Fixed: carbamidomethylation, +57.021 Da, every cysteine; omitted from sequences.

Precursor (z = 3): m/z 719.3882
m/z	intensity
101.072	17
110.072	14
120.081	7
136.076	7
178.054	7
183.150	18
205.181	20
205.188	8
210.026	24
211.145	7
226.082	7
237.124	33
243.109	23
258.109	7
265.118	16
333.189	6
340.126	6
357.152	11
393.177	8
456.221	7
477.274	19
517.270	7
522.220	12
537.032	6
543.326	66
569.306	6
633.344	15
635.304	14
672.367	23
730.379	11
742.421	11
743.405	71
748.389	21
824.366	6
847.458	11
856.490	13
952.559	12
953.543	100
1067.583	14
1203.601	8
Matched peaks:
101.072: immonium Q
136.076: immonium Y
183.150: int. PI-CO
211.145: int. PI
237.124: a(2)
243.109: int. NQ
258.109: int. QE
265.118: b(2)
333.189: y(3)
357.152: int. NQN
393.177: b(3)
456.221: int. VNQN
477.274: y(9)++
522.220: b(4)
543.326: y(5)
635.304: b(5)
672.367: y(6)
730.379: b(6)-H2O
743.405: y(7)
748.389: b(6)
847.458: b(7)
856.490: y(8)
953.543: y(9)
1067.583: y(10)
1203.601: b(10)
Candidate: TYQELLVNQNPIAQ(deam)PLASR
Certainty: 0.99
Calculated monoisotopic mass: 2155.1273 Da
Matched intensity: 78%
Bonds covered: 13 of 18
From protein: H/ACA ribonucleoprotein complex subunit 2 (NHP2, Q9NX24)
Residues whose order the peaks leave open: T1-Y2, N8-Q9, P15-L16, A17-R19

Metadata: The material is from Homo sapiens. Sample details: strain: U2OS; material: cells; method: Q Exactive HF; fraction: F5. Digest: trypsin. Precursors were fragmented using HCD.